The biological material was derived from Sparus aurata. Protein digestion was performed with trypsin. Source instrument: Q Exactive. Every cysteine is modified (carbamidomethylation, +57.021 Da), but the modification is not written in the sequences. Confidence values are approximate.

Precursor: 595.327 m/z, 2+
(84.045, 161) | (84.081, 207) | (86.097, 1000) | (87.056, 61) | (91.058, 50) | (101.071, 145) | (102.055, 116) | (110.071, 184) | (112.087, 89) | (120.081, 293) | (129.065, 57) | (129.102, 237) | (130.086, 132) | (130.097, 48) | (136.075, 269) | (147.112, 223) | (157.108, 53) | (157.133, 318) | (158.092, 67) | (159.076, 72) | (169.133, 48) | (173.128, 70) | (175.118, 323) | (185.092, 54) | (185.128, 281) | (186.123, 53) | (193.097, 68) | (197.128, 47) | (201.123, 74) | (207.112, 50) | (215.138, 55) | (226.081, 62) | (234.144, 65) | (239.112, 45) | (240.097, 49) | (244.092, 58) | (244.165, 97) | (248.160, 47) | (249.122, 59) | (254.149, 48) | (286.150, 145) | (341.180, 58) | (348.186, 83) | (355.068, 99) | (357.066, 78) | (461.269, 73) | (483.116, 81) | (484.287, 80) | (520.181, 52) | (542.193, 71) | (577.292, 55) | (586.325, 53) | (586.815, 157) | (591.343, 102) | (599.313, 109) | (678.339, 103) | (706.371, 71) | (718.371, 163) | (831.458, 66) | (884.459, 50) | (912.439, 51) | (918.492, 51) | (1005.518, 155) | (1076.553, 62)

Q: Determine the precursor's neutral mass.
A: A neutral mass of 1188.639 Da follows from (m/z − 1.00728) × 2.

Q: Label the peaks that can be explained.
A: y1 (147.112), y2 (234.144), y3 (348.186), y4 (461.269), y6 (718.371), y7 (831.458), y8 (918.492), y9 (1005.518), y10 (1076.553), b2 (185.128), y1-H2O (129.102), y1-NH3 (130.086), b3-H2O (254.149), b4-H2O (341.180), a2 (157.133), a3 (244.165), parent-NH3++ (586.815), int AS (159.076), int SI-CO (173.128), int SI (201.123), E-H2O immonium (84.045), K-NH3 immonium (84.081), L/I immonium (86.097), N immonium (87.056), Q immonium (101.071), E immonium (102.055)

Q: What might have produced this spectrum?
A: LASSIEQLNSK - secure

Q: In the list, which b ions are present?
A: b2.

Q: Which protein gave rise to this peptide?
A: THAP domain containing 12b (THAP12, A0A671Y2F1), residues 152 to 162.